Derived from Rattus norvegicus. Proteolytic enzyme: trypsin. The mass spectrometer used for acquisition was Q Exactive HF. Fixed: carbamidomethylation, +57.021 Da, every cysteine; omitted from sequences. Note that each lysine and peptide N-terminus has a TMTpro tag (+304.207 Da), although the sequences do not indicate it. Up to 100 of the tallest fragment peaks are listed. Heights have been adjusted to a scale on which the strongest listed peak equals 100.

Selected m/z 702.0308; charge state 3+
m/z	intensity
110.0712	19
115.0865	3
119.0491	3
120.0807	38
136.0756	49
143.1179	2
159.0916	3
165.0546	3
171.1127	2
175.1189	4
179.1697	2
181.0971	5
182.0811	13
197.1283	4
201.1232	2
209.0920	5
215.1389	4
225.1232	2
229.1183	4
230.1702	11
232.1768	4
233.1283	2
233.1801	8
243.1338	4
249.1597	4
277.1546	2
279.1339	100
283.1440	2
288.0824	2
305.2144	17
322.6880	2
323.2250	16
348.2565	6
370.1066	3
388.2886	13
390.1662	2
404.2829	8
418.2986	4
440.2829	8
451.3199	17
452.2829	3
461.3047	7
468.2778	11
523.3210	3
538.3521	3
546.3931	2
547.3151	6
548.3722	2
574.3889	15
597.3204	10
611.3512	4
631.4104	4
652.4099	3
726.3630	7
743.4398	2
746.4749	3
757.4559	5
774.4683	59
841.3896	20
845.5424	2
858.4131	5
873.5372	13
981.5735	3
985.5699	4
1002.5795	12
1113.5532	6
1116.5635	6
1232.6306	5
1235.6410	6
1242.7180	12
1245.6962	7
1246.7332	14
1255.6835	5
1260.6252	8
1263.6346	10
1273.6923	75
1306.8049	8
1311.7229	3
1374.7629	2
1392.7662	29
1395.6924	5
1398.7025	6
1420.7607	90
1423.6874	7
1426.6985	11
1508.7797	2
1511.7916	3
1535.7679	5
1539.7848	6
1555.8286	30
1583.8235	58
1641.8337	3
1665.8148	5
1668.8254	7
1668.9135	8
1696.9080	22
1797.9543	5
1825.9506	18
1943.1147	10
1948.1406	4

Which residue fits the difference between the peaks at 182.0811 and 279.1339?
Gap: 97.0528 | Match: proline (P) | Residue mass: 97.0528

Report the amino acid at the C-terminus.
It is tyrosine (Y).

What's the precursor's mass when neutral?
Applying (m/z − 1.00728) × 3 yields 2103.071 Da.

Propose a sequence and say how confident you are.
* YEEDKFYLEPY, firm

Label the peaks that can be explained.
F immonium 120.0807, Y immonium 136.0756, y1 182.0811, int(LE-CO) 215.1389, int(LE-H2O) 225.1232, int(LE) 243.1338, int(YL-CO) 249.1597, int(YL) 277.1546, y2 279.1339, tag ion 305.2144, y3-H2O 390.1662, a1 440.2829, b1 468.2778, b2 597.3204, b3 726.3630, int(KFY) 743.4398, b4 841.3896, a5 1245.6962, b5-H2O 1255.6835, b5 1273.6923, a6 1392.7662, b6 1420.7607, a7 1555.8286, b7 1583.8235, a8 1668.9135, b8 1696.9080, a9 1797.9543, b9 1825.9506